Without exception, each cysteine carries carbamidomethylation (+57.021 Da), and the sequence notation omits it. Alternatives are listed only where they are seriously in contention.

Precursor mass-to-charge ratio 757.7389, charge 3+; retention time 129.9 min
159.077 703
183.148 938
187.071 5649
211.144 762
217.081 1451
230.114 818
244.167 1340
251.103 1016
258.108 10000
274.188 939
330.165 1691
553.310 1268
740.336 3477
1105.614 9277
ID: GEALPLTQEQVPLNGHAIEVR [tentative]
Interpreted peaks:
159.077 a2
183.148 LP-CO internal
187.071 b2
211.144 LP internal
230.114 a3
258.108 b3
274.188 y2
553.310 y10++
1105.614 y10

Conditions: The sample was taken from Pseudomonas aeruginosa PAO1. Proteins were cut into peptides with trypsin. Acquisition was done on Q Exactive.